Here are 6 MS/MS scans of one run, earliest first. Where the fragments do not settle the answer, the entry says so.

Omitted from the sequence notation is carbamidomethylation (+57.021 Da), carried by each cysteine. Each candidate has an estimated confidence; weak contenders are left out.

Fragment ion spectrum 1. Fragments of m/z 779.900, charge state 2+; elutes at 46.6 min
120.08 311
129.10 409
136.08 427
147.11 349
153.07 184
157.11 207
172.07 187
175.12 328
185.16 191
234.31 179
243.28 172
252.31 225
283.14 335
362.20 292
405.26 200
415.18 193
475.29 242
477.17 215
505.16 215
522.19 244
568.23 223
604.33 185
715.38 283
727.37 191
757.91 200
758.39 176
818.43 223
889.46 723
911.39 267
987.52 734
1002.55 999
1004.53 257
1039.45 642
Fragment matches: [(129.10, "y(1)-H2O"), (147.11, "y(1)"), (172.07, "b(2)"), (362.20, "y(3)"), (415.18, "int ADVE"), (475.29, "y(4)"), (604.33, "y(5)"), (818.43, "y(7)"), (889.46, "y(8)"), (1002.55, "y(9)")]
Candidate: GNNNGVLADVELNTK picked at isotope +1
Probability correct: 0.95
Other possibilities: none

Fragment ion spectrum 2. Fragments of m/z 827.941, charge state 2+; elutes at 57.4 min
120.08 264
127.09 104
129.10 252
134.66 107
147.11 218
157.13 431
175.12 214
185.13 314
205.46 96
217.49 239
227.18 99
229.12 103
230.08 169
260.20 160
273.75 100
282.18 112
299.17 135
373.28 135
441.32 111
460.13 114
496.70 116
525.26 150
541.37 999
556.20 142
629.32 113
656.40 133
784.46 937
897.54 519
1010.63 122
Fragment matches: [(129.10, "y(1)-H2O"), (147.11, "y(1)"), (157.13, "a(2)"), (185.13, "b(2)"), (227.18, "int LL"), (229.12, "int DL"), (230.08, "int ND"), (260.20, "y(2)"), (282.18, "int PAL"), (299.17, "b(3)"), (373.28, "y(3)"), (460.13, "int NDDD"), (541.37, "y(5)"), (656.40, "y(6)"), (784.46, "y(8)"), (897.54, "y(9)"), (1010.63, "y(10)")]
Candidate: ALNDDDLLGADPALLK picked at isotope +1
Probability correct: 0.99
Other possibilities: none

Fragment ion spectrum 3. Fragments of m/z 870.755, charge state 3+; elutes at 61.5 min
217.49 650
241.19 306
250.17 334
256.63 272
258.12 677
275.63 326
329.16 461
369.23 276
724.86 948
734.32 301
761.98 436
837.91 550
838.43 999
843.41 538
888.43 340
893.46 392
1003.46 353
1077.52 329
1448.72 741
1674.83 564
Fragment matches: [(258.12, "b(2)"), (329.16, "b(3)"), (724.86, "y(12)++"), (837.91, "y(14)++"), (888.43, "y(15)++"), (893.46, "y(7)"), (1448.72, "y(12)"), (1674.83, "y(14)")]
Candidate: WAAQFTETPEPLTEDEKNDFLK picked at isotope +1
Probability correct: 0.90
Other possibilities: none

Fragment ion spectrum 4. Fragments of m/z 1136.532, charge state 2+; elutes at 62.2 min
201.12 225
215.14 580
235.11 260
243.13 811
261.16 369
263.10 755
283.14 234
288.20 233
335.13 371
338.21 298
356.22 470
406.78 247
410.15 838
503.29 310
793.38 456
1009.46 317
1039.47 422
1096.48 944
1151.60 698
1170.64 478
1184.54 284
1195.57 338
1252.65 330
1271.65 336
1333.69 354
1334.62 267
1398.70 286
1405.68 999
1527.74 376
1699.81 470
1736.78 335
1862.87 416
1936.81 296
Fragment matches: [(215.14, "a(2)"), (243.13, "b(2)"), (335.13, "int NGY"), (338.21, "b(3)-H2O"), (356.22, "b(3)"), (410.15, "y(3)"), (503.29, "b(4)"), (1151.60, "b(10)-H2O"), (1252.65, "b(11)-H2O")]
Candidate: ELLFLDTHTVTQENGYFDE picked at isotope +1
Probability correct: 0.65
Other possibilities: ELLFLDTHTVTQEN[Deamidated]GYFDE, probability 0.25

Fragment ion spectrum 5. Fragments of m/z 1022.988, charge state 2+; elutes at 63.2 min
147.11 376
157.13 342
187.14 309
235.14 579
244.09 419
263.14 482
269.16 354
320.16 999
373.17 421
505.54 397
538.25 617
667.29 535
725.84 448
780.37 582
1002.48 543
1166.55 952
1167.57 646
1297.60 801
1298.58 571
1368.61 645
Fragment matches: [(147.11, "y(1)"), (235.14, "a(2)"), (244.09, "int DQ"), (263.14, "b(2)"), (320.16, "b(3)"), (373.17, "y(3)-H2O"), (538.25, "y(4)"), (667.29, "y(5)"), (780.37, "y(6)"), (1166.55, "y(10)"), (1297.60, "y(11)"), (1368.61, "y(12)")]
Candidate: VYGLDQAMSGELLEFEDK picked at isotope +1
Probability correct: 0.99
Other possibilities: none

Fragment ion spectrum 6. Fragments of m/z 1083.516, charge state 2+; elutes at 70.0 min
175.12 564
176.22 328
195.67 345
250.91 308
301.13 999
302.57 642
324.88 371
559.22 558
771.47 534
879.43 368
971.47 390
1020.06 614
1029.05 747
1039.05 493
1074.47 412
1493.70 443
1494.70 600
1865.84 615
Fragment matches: [(175.12, "y(1)"), (301.13, "b(2)"), (559.22, "b(4)"), (879.43, "y(7)"), (1493.70, "y(13)"), (1494.70, "y(13) iso1")]
Candidate: YHEELGSEELVQVFESNR picked at isotope +1
Probability correct: 0.90
Other possibilities: none

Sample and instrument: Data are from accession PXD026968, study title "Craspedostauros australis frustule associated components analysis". Sample: Craspedostauros australis. Urea/DTT frustule extract or anion-exchange purified FACs run on 6% SDS-PAGE, bands or gel pieces excised, in-gel trypsin digest; nanoLC C18 (30 or 90 min gradient) on Q Exactive HF, DDA. The sample: material: frustule (cell wall) extract. Protease: trypsin. Acquisition instrument: Q Exactive HF.